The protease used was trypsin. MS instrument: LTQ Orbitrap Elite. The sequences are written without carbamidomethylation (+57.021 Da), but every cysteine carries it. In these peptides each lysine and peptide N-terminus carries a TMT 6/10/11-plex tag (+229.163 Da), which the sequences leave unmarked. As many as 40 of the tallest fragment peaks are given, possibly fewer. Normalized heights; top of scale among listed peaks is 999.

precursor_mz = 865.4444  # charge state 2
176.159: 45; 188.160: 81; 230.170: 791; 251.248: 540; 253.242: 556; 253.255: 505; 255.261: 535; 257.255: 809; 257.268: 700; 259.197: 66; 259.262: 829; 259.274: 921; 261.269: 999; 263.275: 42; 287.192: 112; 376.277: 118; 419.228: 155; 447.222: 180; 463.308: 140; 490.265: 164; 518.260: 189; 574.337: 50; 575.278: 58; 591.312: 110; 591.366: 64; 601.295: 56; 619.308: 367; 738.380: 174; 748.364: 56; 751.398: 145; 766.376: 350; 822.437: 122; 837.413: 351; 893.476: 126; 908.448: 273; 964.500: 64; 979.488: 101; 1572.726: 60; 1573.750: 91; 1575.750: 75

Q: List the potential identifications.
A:
  GCATFAAACQSK	0.99

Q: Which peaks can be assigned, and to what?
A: 230.170 intact tag, 619.308 b(4), 837.413 b(6), 766.376 b(5), 908.448 b(7), 518.260 b(3), 447.222 b(2), 738.380 a(5), 490.265 a(3), 419.228 a(2), 751.398 y(4), 463.308 y(2), 893.476 y(6), 822.437 y(5), 376.277 y(1), 287.192 b(1), 591.312 a(4), 979.488 b(8), 259.197 a(1), 591.366 y(3), 601.295 b(4)-H2O, 748.364 b(5)-H2O, 574.337 y(3)-NH3

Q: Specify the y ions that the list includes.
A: y1, y2, y3, y4, y5 and y6.

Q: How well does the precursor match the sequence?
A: Calculation gives m/z 865.4419, hence an error of +2.9 ppm.